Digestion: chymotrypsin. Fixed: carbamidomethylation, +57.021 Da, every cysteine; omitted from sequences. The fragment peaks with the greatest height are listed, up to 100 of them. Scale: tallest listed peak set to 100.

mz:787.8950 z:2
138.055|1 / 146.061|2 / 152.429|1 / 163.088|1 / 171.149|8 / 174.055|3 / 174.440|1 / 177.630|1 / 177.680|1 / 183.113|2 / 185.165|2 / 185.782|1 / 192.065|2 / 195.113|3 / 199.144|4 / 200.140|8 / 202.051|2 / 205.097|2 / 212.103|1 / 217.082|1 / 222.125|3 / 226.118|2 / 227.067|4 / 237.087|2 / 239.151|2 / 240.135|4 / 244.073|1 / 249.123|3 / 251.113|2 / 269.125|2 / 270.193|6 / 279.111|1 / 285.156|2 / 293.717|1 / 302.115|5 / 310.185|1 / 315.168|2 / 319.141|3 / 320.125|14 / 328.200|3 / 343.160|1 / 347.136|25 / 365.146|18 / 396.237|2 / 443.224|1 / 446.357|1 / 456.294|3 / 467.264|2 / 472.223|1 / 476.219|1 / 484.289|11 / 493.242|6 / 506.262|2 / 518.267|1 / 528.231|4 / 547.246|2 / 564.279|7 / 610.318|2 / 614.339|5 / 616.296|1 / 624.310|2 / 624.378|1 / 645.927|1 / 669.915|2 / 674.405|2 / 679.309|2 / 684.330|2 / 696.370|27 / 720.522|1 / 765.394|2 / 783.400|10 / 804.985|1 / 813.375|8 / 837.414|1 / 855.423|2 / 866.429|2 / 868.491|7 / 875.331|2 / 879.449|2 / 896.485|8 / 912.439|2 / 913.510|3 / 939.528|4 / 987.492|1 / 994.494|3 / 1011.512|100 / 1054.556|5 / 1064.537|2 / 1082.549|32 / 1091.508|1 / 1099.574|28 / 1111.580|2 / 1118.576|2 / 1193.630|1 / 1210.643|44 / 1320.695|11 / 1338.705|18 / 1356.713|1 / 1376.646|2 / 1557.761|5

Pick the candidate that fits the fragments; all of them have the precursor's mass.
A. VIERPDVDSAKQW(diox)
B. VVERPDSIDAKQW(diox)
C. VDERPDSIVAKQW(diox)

B
b and y ions with a match: 9 for A, 18 for B and 10 for C.

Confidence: 90%
Fragment assignments:
ion	m/z
a2	171.149
b2	199.144
int. AK	200.140
y1	237.087
int. DAK	315.168
int. AKQ	328.200
y2-H2O	347.136
y2	365.146
int. DAKQ	443.224
a4	456.294
b4-NH3	467.264
y3-NH3	476.219
b4	484.289
y3	493.242
b9++	506.262
int. PDSID	528.231
y4-NH3	547.246
y4	564.279
y10++	624.310
y5	679.309
b6	696.370
b7-H2O	765.394
b7	783.400
a8	868.491
b8	896.485
b9-NH3	994.494
b9	1011.512
a10	1054.556
b10-H2O	1064.537
b10	1082.549
y9	1091.508
b11	1210.643
b12-H2O	1320.695
b12	1338.705
y11	1376.646